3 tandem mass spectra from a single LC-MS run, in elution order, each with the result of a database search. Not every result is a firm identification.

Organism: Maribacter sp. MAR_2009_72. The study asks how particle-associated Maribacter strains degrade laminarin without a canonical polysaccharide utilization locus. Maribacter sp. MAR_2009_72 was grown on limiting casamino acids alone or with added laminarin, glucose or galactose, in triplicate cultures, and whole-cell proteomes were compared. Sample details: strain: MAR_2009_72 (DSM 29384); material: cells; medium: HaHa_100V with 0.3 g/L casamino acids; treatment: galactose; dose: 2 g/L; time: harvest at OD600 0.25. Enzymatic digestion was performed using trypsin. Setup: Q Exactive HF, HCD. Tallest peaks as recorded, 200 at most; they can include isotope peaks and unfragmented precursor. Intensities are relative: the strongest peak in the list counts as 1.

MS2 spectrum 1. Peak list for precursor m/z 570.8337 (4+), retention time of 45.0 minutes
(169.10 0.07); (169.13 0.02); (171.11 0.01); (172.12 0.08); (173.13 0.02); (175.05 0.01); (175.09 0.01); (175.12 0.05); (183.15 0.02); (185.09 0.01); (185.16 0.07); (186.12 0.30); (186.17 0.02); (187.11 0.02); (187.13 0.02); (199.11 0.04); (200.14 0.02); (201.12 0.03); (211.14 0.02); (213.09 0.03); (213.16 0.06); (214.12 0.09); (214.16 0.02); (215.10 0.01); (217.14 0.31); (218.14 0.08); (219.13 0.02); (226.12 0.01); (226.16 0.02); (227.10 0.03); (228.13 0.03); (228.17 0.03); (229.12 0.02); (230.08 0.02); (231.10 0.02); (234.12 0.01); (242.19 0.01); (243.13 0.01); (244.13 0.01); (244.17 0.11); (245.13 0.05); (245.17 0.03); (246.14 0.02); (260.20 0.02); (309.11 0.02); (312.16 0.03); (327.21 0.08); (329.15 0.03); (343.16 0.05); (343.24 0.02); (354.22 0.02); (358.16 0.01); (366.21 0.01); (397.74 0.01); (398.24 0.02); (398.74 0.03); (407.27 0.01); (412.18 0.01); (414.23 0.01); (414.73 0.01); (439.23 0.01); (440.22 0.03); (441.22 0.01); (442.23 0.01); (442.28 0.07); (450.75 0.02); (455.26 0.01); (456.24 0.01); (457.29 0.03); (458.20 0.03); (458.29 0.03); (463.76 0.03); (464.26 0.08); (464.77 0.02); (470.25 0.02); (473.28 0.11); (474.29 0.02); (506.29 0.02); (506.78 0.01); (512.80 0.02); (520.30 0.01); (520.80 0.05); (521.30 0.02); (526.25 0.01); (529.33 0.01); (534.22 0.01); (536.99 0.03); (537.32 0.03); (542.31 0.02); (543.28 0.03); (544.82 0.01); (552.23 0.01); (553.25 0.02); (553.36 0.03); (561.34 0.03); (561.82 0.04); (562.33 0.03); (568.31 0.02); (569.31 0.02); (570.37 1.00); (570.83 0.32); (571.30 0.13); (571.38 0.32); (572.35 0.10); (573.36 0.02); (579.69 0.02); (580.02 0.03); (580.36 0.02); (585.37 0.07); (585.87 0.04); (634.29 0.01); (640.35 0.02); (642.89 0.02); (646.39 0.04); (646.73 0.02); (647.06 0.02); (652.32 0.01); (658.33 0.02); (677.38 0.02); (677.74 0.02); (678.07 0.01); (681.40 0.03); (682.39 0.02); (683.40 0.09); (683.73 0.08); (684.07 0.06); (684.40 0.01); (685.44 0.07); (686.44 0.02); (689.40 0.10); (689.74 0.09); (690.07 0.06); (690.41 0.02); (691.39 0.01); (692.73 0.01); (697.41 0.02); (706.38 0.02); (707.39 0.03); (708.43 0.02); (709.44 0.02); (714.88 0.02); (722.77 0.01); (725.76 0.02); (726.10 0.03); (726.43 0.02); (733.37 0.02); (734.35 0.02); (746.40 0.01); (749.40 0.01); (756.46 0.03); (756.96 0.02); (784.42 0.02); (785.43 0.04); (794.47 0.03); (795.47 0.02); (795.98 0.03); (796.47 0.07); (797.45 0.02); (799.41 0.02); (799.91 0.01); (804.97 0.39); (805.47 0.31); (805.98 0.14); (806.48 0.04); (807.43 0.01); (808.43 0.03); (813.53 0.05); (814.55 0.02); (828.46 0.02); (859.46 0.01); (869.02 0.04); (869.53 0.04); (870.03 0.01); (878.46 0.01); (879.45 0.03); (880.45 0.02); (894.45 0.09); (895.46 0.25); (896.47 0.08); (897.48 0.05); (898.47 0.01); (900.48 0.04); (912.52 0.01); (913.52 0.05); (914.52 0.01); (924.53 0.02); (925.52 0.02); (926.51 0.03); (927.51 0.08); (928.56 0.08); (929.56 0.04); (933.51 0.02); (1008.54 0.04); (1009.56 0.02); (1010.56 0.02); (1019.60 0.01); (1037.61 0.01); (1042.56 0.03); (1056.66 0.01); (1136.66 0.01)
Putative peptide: NVETVKPGGLDLKDKLVGIQR as its M+1 isotope
Confidence: 0.99
Competing matches: none
Intensity explained: 31%
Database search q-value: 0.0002
Source protein: Small ribosomal subunit protein uS5 (rpsE, A0A1H4NCK1)
Ions assigned: {"175.12": "y1", "473.28": "y4", "685.44": "y6", "813.53": "y7", "407.27": "y7^2", "928.56": "y8", "1056.66": "y9", "585.37": "y10^2", "642.89": "y11^2", "756.46": "y14^2", "804.97": "y15^2", "536.99": "y15^3", "869.02": "y16^2", "579.69": "y16^3", "646.39": "y18^3", "689.40": "y19^3", "214.12": "b2", "343.16": "b3", "543.28": "b5", "795.98": "y15-H2O^2", "796.47": "y15-NH3^2", "526.25": "b5-NH3", "807.43": "b8-H2O", "808.43": "b8-NH3", "186.12": "a2", "228.13": "GGL internal", "398.24": "VGIQ internal", "440.22": "PGGLD internal", "187.13": "a2 isotope", "441.22": "PGGLD internal isotope", "474.29": "y4 isotope", "537.32": "y15^3 isotope", "580.02": "y16^3 isotope", "585.87": "y10^2 isotope", "646.73": "y18^3 isotope", "647.06": "y18^3 2nd isotope", "686.44": "y6 isotope", "689.74": "y19^3 isotope", "690.07": "y19^3 2nd isotope", "690.41": "y19^3 3rd isotope", "756.96": "y14^2 isotope", "805.47": "y15^2 isotope", "805.98": "y15^2 2nd isotope", "806.48": "y15^2 3rd isotope", "869.53": "y16^2 isotope", "870.03": "y16^2 2nd isotope", "929.56": "y8 isotope"}

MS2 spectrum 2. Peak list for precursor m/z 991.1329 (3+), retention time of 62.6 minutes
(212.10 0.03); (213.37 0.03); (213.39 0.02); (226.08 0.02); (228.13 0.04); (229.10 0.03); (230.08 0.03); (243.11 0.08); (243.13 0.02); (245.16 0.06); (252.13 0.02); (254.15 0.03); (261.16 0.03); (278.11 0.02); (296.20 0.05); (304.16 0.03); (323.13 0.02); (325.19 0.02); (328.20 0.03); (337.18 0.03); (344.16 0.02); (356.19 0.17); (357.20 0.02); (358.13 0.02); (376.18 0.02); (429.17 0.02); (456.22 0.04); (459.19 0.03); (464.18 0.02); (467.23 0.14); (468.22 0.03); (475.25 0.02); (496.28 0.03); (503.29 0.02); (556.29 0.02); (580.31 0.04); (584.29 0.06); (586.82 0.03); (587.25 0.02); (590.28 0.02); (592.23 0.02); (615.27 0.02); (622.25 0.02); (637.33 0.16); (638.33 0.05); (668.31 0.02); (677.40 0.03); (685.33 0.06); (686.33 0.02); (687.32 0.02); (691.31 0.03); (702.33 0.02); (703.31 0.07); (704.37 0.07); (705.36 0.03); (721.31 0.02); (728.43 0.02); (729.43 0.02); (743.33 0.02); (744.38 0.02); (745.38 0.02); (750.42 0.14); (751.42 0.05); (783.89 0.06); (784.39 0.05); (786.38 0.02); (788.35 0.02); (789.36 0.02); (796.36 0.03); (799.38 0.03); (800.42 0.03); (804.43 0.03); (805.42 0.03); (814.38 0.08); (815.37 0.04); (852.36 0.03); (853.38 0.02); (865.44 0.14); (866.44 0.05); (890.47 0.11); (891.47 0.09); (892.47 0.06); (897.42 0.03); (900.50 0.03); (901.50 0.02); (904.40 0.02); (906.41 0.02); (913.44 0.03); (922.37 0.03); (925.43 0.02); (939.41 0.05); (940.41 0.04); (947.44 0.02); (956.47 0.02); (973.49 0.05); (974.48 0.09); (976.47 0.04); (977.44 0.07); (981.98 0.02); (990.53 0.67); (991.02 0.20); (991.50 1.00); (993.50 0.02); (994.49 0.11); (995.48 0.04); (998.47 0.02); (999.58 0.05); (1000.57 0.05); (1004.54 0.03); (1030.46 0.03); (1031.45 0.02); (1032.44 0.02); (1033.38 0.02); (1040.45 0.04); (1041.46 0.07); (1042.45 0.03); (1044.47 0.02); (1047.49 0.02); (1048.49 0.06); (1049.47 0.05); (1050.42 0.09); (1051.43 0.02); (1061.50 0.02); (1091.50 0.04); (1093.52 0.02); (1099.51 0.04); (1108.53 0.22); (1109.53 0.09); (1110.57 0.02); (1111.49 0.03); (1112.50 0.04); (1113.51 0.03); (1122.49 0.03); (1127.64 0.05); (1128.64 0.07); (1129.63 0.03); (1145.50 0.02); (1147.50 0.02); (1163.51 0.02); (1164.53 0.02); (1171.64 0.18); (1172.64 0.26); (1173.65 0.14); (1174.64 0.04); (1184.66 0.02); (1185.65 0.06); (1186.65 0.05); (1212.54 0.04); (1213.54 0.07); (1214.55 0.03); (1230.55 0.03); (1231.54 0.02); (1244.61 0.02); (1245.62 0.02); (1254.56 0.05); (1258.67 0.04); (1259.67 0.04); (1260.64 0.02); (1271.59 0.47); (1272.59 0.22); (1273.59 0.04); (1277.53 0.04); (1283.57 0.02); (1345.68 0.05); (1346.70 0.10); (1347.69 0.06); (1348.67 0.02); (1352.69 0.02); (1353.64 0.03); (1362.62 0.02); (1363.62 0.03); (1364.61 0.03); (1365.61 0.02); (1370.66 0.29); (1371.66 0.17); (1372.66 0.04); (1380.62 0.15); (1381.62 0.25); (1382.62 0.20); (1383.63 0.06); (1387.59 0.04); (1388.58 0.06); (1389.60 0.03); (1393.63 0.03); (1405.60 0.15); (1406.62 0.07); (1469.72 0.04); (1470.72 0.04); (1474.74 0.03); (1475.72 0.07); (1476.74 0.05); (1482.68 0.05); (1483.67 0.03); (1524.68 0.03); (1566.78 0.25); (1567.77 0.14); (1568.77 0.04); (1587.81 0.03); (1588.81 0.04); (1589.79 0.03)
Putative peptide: LGGQPMTEYAN[Deamidated]NQPVVYNEDLGIYER
Confidence: 0.45
Competing matches: LGGQPMTEYANN[Deamidated]QPVVYNEDLGIYER (0.40); LGGQPMTEYANNQ[Deamidated]PVVYNEDLGIYER (0.05)
Ions assigned (first sequence): {"304.16": "y2", "467.23": "y3", "580.31": "y4", "637.33": "y5", "750.42": "y6", "865.44": "y7", "994.49": "y8", "1108.53": "y9", "1271.59": "y10", "1370.66": "y11", "1469.72": "y12", "1566.78": "y13", "783.89": "y13^2", "228.13": "b3", "356.19": "b4", "584.29": "b6", "685.33": "b7", "814.38": "b8", "977.44": "b9", "1048.49": "b10", "1163.51": "b11", "1277.53": "b12", "1405.60": "b13", "976.47": "y8-H2O", "1091.50": "y9-NH3", "1254.56": "y10-NH3", "1353.64": "y11-NH3", "1363.62": "y23-H2O^2", "668.31": "b7-NH3", "796.36": "b8-H2O", "1030.46": "b10-H2O", "1031.45": "b10-NH3", "1145.50": "b11-H2O", "1387.59": "b13-H2O", "1388.58": "b13-NH3", "328.20": "a4", "556.29": "a6", "786.38": "a8", "229.10": "PM internal", "230.08": "N[Deamidated]N internal", "243.11": "NQ internal", "278.11": "YN internal", "296.20": "PVV internal", "325.19": "QPV internal", "358.13": "N[Deamidated]NQ internal", "429.17": "AN[Deamidated]NQ internal", "459.19": "PMTE internal", "464.18": "YAN[Deamidated]N internal", "622.25": "PMTEY internal", "357.20": "b4 isotope", "638.33": "y5 isotope", "686.33": "b7 isotope", "751.42": "y6 isotope", "784.39": "y13^2 isotope", "866.44": "y7 isotope", "1109.53": "y9 isotope", "1272.59": "y10 isotope", "1273.59": "y10 2nd isotope", "1371.66": "y11 isotope", "1372.66": "y11 2nd isotope", "1406.62": "b13 isotope", "1470.72": "y12 isotope"}

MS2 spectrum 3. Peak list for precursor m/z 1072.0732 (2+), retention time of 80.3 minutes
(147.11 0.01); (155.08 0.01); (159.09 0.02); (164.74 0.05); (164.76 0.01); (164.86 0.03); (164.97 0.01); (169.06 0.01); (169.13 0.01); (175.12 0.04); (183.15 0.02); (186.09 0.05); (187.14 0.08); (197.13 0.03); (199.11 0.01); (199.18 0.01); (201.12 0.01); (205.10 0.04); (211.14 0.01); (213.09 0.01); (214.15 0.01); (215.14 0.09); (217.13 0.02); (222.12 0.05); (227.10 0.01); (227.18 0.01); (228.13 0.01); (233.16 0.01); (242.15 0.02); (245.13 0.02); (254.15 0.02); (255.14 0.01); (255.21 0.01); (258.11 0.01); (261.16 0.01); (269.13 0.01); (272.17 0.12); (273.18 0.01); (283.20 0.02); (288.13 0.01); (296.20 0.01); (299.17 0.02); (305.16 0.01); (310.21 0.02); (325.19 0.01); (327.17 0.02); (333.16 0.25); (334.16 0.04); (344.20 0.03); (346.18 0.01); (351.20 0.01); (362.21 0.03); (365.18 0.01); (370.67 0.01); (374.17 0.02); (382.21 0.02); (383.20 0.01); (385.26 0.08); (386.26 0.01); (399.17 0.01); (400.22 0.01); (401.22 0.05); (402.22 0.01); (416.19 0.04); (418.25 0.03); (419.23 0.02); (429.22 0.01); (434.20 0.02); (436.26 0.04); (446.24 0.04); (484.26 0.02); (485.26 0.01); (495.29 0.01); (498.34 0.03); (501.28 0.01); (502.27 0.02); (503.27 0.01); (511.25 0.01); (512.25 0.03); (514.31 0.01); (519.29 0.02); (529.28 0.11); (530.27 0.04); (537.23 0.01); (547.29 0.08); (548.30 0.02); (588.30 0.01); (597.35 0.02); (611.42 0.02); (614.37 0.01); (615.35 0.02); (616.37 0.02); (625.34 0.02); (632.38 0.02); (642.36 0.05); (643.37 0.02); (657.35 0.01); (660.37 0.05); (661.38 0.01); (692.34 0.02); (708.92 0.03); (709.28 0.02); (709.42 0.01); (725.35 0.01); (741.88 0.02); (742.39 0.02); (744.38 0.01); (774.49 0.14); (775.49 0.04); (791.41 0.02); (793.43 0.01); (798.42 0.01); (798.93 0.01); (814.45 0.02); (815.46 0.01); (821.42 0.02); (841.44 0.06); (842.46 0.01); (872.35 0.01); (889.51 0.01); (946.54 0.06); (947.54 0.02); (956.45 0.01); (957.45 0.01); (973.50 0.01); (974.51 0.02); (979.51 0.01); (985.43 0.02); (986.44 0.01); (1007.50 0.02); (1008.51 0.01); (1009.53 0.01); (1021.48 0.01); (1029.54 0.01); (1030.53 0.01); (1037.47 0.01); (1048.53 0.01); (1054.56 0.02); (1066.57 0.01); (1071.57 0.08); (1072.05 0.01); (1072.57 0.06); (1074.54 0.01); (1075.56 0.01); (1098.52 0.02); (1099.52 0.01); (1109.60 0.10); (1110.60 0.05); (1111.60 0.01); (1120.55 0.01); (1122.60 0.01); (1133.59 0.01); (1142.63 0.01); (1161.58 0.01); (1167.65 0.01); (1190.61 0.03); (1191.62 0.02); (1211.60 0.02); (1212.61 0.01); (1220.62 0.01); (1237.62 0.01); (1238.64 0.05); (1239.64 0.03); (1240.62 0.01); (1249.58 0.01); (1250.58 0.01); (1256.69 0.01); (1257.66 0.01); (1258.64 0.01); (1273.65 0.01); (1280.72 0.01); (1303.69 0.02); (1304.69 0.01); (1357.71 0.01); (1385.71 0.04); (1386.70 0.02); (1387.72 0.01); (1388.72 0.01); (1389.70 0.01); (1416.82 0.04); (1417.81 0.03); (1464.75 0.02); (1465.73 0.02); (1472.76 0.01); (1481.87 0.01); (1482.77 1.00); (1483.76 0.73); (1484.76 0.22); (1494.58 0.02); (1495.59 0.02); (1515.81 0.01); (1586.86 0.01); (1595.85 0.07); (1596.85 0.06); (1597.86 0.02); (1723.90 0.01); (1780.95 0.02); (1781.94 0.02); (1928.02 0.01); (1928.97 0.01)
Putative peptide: TIFGQIPFEYGDYLIIPR as its M+1 isotope
Confidence: 0.99
Competing matches: none
Intensity explained: 68%
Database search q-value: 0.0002
Ions assigned: {"175.12": "y1", "272.17": "y2", "385.26": "y3", "498.34": "y4", "611.42": "y5", "774.49": "y6", "889.51": "y7", "946.54": "y8", "1109.60": "y9", "1238.64": "y10", "1385.71": "y11", "1482.77": "y12", "741.88": "y12^2", "1595.85": "y13", "798.42": "y13^2", "1723.90": "y14", "215.14": "b2", "362.21": "b3", "419.23": "b4", "547.29": "b5", "660.37": "b6", "255.14": "y2-NH3", "1464.75": "y12-H2O", "197.13": "b2-H2O", "344.20": "b3-H2O", "401.22": "b4-H2O", "529.28": "b5-H2O", "642.36": "b6-H2O", "187.14": "a2", "519.29": "a5", "632.38": "a6", "1071.57": "precursor^2", "183.15": "IP-CO internal", "186.09": "GQ internal", "199.18": "LI-CO internal", "205.10": "FG internal", "211.14": "IP internal", "214.15": "QI-CO internal", "217.13": "PF-CO internal", "227.18": "LI internal", "233.16": "IF-CO internal", "242.15": "QI internal", "245.13": "PF internal", "261.16": "IF internal", "299.17": "GQI internal", "333.16": "FGQ internal", "374.17": "PFE internal", "446.24": "IFGQ internal", "537.23": "PFEY internal", "709.28": "PFEYGD internal", "273.18": "y2 isotope", "334.16": "FGQ internal isotope", "386.26": "y3 isotope", "402.22": "b4-H2O isotope", "548.30": "b5 isotope", "643.37": "b6-H2O isotope", "775.49": "y6 isotope", "798.93": "y13^2 isotope", "947.54": "y8 isotope", "1110.60": "y9 isotope", "1111.60": "y9 2nd isotope", "1239.64": "y10 isotope", "1483.76": "y12 isotope", "1484.76": "y12 2nd isotope", "1596.85": "y13 isotope", "1597.86": "y13 2nd isotope"}